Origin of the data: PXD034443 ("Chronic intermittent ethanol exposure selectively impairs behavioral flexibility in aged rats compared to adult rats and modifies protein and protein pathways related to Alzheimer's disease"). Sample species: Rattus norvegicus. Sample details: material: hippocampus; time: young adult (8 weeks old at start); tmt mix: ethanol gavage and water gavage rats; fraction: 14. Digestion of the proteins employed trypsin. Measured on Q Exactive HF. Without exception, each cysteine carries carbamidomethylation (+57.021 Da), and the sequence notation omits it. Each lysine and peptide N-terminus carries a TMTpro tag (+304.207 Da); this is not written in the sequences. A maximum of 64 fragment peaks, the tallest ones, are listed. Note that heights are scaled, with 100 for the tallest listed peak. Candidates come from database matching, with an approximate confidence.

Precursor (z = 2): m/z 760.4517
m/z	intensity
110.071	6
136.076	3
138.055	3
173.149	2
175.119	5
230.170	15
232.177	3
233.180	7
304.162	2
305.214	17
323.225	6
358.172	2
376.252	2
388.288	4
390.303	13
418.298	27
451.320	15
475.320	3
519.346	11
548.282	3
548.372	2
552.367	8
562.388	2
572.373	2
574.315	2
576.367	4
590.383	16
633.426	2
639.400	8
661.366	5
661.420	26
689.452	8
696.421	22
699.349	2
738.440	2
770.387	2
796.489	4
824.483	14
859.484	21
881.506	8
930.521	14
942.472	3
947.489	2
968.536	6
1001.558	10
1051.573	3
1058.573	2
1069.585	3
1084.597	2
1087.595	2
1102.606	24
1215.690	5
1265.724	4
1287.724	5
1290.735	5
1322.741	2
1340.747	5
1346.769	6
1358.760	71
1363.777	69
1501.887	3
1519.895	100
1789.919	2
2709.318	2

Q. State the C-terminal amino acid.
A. K, that is, lysine.

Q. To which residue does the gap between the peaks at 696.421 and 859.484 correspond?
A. Between the peaks lies a gap of 163.063, matching tyrosine (Y), for which the residue mass is 163.063.

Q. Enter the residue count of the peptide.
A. The peptide is 9 residues long.

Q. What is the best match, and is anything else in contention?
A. ITAAYGSTK
ID confidence: very strong, 99%

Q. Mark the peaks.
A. immonium Y = 136.08, intact tag = 305.21, a1+ = 390.30, b1+ = 418.30, y1+ = 451.32, b2+ = 519.35, y2+ = 552.37, a3+ = 562.39, b3-H2O+ = 572.37, b3+ = 590.38, a4+ = 633.43, y3+ = 639.40, b4+ = 661.42, y4+ = 696.42, a5+ = 796.49, b5+ = 824.48, y5+ = 859.48, b6+ = 881.51, y6+ = 930.52, b7+ = 968.54, y7+ = 1001.56, b8-H2O+ = 1051.57, b8+ = 1069.59, y8-H2O+ = 1084.60, y8+ = 1102.61, parent+ = 1519.90

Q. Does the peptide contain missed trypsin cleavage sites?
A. It has none.

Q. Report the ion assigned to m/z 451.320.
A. The ion y1+ accounts for m/z 451.320: the last residue (K), charge 1+.

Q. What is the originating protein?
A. Membrane-associated phosphatidylinositol transfer protein 3 (Pitpnm3, M0RDK4), residues 835 to 843.

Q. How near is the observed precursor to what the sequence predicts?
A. Using the theoretical m/z of 760.4524, one obtains an error of -0.9 ppm.